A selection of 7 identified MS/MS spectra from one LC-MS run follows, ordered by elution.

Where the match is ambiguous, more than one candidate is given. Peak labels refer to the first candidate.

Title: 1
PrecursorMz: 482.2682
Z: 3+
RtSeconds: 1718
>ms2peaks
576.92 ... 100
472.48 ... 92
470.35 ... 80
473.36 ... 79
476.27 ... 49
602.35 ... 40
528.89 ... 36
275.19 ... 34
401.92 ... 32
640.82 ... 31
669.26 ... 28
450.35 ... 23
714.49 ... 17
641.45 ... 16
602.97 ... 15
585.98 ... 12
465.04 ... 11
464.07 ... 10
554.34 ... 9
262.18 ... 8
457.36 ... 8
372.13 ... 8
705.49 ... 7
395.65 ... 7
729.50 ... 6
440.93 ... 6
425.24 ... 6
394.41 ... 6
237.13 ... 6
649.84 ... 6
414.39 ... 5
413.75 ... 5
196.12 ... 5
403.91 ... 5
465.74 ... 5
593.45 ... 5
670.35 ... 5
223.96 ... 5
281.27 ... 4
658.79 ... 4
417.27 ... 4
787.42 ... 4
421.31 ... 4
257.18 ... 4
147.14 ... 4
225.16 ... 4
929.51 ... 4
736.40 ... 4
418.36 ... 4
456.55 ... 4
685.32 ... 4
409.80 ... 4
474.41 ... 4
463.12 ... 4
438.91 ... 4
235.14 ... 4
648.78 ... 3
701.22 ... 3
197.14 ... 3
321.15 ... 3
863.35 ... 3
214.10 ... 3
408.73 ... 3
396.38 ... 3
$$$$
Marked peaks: 147.14 is y1, 214.10 is a2, 275.19 is y2, 394.41 is y7^2, 401.92 is y10^3, 464.07 is y8-17^2, 472.48 is y8^2, 476.27 is p-18^3, 528.89 is y9^2, 576.92 is b10-18^2, 585.98 is b10^2, 602.35 is y10^2, 640.82 is b11-18^2, 787.42 is y7
Candidates, best first:
  QLFIRPEGNDKK (near certain, 99%)
PTMs: none
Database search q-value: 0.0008
Protein match: Phosphoenolpyruvate carboxykinase (ATP) (pckA, P54418)
Stretches of unproven order: Q1-L2, P6-D10

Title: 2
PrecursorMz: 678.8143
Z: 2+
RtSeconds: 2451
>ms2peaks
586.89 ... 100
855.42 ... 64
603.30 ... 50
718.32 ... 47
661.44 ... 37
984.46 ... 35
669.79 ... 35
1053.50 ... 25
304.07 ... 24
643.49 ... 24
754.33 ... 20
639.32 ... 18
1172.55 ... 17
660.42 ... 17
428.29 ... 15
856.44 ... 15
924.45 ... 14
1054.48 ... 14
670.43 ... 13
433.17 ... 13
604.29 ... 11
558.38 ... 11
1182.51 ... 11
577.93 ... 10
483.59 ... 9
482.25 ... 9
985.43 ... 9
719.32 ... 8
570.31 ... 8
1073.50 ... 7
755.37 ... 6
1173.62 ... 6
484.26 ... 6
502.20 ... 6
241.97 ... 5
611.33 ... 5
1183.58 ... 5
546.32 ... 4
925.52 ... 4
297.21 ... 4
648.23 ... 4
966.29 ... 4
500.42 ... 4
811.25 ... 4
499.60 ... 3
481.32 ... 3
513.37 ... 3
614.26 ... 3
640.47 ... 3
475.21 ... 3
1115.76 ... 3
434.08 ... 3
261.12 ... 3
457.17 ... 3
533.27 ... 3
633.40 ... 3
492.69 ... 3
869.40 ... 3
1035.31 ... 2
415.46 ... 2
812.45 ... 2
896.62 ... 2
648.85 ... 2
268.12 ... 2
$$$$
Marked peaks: 304.07 is y2, 428.29 is y7^2, 433.17 is y3, 434.08 is y3+i, 484.26 is b5-18, 492.69 is y8^2, 502.20 is b5, 546.32 is y4, 558.38 is y9^2, 577.93 is y10-18^2, 586.89 is y10^2, 603.30 is y5, 604.29 is y5+i, 611.33 is a6, 639.32 is b6, 640.47 is b6+i, 643.49 is y11^2, 669.79 is p-18^2, 718.32 is y6, 719.32 is y6+i, 754.33 is b7, 755.37 is b7+i, 811.25 is b8, 812.45 is b8+i, 855.42 is y7, 856.44 is y7+i, 924.45 is b9, 925.52 is b9+i, 984.46 is y8, 985.43 is y8+i, 1053.50 is b10, 1054.48 is b10+i, 1172.55 is y10, 1173.62 is y10+i, 1182.51 is b11, 1183.58 is b11+i
Candidates, best first:
  ALGMEHDGIEER (near certain, 99%)
PTMs: none
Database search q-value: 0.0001
Protein match: Alpha-galactosidase (melA, O34645)
Stretches of unproven order: none

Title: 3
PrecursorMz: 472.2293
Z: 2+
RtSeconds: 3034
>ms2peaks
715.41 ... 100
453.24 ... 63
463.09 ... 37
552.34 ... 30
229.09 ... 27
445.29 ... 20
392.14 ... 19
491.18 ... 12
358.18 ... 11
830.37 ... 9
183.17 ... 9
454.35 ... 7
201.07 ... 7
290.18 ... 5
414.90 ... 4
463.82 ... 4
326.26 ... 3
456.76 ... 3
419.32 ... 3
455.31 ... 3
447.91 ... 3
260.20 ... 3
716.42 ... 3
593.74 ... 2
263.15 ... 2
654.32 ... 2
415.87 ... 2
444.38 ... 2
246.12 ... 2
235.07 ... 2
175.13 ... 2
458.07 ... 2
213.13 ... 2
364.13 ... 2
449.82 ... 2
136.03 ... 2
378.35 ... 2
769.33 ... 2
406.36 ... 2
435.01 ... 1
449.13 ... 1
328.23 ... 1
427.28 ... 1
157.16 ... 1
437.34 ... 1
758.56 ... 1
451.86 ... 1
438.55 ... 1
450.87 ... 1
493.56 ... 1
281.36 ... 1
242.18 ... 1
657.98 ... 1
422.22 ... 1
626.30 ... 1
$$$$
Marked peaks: 201.07 is a2, 229.09 is b2, 290.18 is y2, 358.18 is y5^2, 392.14 is b3, 453.24 is y3, 454.35 is y3+i, 463.09 is p-18^2, 491.18 is b4, 552.34 is y4, 654.32 is b5, 715.41 is y5, 716.42 is y5+i, 830.37 is y6
Candidates, best first:
  LDYVYDR (near certain, 99%)
PTMs: none
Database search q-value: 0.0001
Protein match: Probable N-acetyl-LL-diaminopimelate aminotransferase (dapX, P16524)
Stretches of unproven order: D6-R7

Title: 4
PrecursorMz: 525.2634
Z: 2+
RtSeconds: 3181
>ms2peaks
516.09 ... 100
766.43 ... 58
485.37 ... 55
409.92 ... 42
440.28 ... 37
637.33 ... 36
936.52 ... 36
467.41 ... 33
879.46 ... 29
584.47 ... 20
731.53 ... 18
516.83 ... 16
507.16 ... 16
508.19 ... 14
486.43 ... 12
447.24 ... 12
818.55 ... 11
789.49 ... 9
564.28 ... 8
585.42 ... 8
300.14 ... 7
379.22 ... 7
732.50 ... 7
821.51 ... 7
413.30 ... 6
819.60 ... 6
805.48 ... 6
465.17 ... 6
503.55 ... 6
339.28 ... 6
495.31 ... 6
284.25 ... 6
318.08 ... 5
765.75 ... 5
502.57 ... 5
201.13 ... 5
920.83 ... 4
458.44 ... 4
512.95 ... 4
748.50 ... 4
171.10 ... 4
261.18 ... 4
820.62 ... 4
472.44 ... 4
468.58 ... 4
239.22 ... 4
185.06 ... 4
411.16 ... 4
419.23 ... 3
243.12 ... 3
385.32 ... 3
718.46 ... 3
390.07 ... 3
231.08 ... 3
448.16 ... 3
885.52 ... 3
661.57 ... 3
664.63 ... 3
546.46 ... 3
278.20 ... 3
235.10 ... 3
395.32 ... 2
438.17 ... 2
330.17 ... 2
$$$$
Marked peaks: 171.10 is b2, 261.18 is y2-17, 278.20 is y2, 284.25 is b3, 379.22 is y3, 385.32 is a4, 395.32 is b4-18, 413.30 is b4, 440.28 is y7^2, 516.09 is p-18^2, 637.33 is y5, 766.43 is y6, 879.46 is y7, 885.52 is b8-18, 936.52 is y8
Candidates, best first:
  LGLEEETMK (near certain, 99%)
PTMs: none
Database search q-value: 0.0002
Protein match: HPr kinase/phosphorylase (hprK, O34483)
Stretches of unproven order: M8-K9

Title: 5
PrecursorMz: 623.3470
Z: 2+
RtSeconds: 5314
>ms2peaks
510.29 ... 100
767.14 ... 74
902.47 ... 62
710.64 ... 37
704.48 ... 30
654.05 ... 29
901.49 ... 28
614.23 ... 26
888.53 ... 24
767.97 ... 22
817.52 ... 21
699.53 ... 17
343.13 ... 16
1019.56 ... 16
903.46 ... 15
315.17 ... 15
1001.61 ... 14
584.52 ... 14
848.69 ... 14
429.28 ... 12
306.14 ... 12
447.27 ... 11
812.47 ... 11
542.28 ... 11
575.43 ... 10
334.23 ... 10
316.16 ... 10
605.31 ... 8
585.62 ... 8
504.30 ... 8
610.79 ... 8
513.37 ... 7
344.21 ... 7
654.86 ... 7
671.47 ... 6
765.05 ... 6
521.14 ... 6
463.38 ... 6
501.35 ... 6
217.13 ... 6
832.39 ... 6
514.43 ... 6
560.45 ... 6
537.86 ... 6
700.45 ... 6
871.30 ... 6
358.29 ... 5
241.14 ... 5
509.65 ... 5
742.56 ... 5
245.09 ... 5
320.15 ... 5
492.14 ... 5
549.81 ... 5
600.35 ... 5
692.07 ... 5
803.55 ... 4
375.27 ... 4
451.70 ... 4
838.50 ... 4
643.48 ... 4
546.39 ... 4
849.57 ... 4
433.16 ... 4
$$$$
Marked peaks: 217.13 is a2, 245.09 is b2, 375.27 is y3, 429.28 is b4, 501.35 is y9^2, 504.30 is y4, 542.28 is b5, 575.43 is y5, 614.23 is p-18^2, 643.48 is a6, 671.47 is b6, 704.48 is y6, 742.56 is b7, 817.52 is y7, 888.53 is y8, 1001.61 is y9
Candidates, best first:
  MLIAIEAETVR (near certain, 99%)
PTMs: none
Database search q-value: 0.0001
Protein match: Uncharacterized protein YxiG (yxiG, P42299)
Stretches of unproven order: M1-L2, T9-R11

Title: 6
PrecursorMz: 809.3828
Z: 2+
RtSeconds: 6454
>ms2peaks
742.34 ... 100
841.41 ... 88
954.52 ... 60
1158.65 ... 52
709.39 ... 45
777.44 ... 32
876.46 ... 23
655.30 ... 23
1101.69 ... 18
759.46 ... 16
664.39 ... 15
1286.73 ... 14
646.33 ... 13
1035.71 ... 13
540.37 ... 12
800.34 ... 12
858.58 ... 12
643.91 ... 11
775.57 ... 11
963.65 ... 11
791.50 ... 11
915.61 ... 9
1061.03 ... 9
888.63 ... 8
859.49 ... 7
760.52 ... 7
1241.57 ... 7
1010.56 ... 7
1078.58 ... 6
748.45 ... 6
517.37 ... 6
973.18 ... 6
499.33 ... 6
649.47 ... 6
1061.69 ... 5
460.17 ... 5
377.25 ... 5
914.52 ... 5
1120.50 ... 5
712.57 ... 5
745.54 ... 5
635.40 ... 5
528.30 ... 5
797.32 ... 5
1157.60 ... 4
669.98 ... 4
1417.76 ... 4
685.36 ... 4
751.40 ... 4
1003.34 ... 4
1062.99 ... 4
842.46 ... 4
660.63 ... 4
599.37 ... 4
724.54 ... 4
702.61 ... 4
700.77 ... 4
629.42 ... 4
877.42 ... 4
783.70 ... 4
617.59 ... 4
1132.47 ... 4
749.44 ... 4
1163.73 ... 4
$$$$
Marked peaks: 377.25 is y3, 460.17 is b4, 499.33 is b5-18, 517.37 is b5, 540.37 is y4, 643.91 is y11^2, 646.33 is b6-18, 655.30 is y5, 664.39 is b6, 709.39 is y12^2, 742.34 is y6, 759.46 is b7-18, 777.44 is b7, 800.34 is p-18^2, 841.41 is y7, 842.46 is y7+i, 858.58 is b8-18, 876.46 is b8, 877.42 is b8+i, 954.52 is y8, 963.65 is b9, 1061.69 is b10-17, 1078.58 is b10, 1101.69 is y9, 1158.65 is y10, 1241.57 is b11, 1286.73 is y11, 1417.76 is y12
Candidates, best first:
  SLMQGFIVSDYSDR (near certain, 99%)
PTMs: none
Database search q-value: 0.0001
Protein match: Putative NADP-dependent oxidoreductase YfmJ (yfmJ, O34812)
Stretches of unproven order: S1-L2, S12-R14

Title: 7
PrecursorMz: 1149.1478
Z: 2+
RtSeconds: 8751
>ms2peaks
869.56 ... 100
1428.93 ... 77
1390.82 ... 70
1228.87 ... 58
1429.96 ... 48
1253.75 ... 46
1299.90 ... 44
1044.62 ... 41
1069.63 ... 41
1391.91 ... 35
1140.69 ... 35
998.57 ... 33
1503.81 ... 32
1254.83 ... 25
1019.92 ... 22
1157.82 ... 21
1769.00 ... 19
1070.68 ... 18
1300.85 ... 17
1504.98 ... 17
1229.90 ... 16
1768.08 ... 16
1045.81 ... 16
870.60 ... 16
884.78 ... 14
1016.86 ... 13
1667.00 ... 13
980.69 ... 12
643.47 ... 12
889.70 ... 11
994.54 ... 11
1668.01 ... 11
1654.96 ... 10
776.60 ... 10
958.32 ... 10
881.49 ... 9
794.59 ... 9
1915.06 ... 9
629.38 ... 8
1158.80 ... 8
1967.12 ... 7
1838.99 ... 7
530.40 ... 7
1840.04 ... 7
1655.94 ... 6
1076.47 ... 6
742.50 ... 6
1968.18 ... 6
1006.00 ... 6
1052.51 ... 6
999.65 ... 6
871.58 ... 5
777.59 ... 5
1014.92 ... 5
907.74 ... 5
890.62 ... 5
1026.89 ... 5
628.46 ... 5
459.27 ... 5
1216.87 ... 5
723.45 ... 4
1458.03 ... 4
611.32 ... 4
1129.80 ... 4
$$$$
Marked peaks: 459.27 is y4, 643.47 is y6, 776.60 is b7-18, 777.59 is b7-18+i, 794.59 is b7, 869.56 is y8, 870.60 is y8+i, 884.78 is y16^2 or b16^2, 889.70 is b8-18, 890.62 is b8-18+i, 907.74 is b8, 958.32 is y17^2, 980.69 is y9-18, 998.57 is y9, 999.65 is y9+i, 1044.62 is b9, 1045.81 is b9+i, 1069.63 is y10, 1070.68 is y10+i, 1129.80 is a10, 1140.69 is y11, 1157.82 is b10, 1158.80 is b10+i, 1228.87 is b11, 1229.90 is b11+i, 1253.75 is y12, 1254.83 is y12+i, 1299.90 is b12, 1300.85 is b12+i, 1390.82 is y13, 1391.91 is y13+i, 1428.93 is b13, 1429.96 is b13+i, 1503.81 is y14, 1504.98 is y14+i, 1654.96 is b15, 1655.94 is b15+i, 1667.00 is y15, 1668.01 is y15+i, 1768.08 is y16 or b16, 1838.99 is b17, 1840.04 is b17+i, 1915.06 is y17, 1967.12 is b18, 1968.18 is b18+i
Candidates, best first:
  GLVLFTYLHLAAEPELAQALK (near certain, 99%)
PTMs: none
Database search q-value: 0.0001
Protein match: Alanine dehydrogenase (ald, Q08352)
Stretches of unproven order: G1-L4, F5-T6, P14-E15, L16-A17, A19-K21

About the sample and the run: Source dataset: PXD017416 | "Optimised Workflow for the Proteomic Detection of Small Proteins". Derived from Bacillus subtilis subsp. subtilis str. 168. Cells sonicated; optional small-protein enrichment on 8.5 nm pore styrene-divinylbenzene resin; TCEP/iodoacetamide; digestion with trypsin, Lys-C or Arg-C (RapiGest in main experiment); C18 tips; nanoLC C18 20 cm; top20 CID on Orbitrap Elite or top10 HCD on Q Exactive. Sample conditions: strain: 168 trp+; material: cells; extract: trypsin digest; method: LTQ Orbitrap Elite, CID. The digestion used trypsin. MS2 fragmentation method: CID. The fragment scans are low resolution (about ±0.5 m/z).